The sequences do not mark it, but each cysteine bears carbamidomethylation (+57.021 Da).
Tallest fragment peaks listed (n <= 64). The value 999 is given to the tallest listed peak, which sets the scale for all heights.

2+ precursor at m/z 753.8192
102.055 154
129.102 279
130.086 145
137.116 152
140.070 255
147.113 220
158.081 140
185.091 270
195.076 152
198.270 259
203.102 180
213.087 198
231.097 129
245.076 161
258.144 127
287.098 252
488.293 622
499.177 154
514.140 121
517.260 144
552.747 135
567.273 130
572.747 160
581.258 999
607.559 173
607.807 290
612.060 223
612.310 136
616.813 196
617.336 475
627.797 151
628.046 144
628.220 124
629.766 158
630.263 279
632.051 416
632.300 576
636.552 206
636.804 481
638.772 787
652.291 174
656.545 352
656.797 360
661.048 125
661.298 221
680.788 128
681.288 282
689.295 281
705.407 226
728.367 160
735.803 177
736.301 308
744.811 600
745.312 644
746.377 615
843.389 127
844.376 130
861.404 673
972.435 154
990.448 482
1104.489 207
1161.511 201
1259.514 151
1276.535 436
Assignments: 102.055 a1, 129.102 y1-H2O, 130.086 y1-NH3, 147.113 y1, 203.102 a2, 213.087 b2-H2O, 231.097 b2, 245.076 internal ED, 258.144 y2-NH3, 287.098 internal N[+0.9840]GN, 488.293 y4, 499.177 b5-H2O, 552.747 y9++, 572.747 y10-NH3++, 581.258 y10++, 617.336 y5, 628.220 b6-H2O, 629.766 y11-H2O++, 630.263 y11-NH3++, 638.772 y11++, 680.788 y12-NH3++, 689.295 y12++, 728.367 y6-H2O, 744.811 p-H2O++, 745.312 p-H2O++ isotope, 746.377 y6, 843.389 y7-H2O, 844.376 y7-NH3, 861.404 y7, 972.435 y8-H2O, 990.448 y8, 1104.489 y9, 1161.511 y10, 1259.514 y11-NH3, 1276.535 y11
Putative peptide: ETN[+0.9840]GNEDEEGRQK [almost certain, 99%]
Modified residues: deamidation on N3
Molecular formula: C57H91N19O29
Calculated mass: 1505.6230 Da
Error: +0.6 ppm
Explained intensity: 61%
Neutral mass: 1505.624 Da

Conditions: Material from Homo sapiens was analysed. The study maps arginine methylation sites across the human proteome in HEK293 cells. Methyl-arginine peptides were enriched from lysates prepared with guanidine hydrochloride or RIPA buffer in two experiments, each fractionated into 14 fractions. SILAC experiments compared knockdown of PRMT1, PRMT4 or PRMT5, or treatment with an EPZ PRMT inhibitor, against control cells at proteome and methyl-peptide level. Recorded for this sample: strain: HEK293; material: cells; extract: total proteome; method: SILAC labelling; fraction: 03. Peptides were generated by digestion with trypsin. Note that fragmentation was by HCD.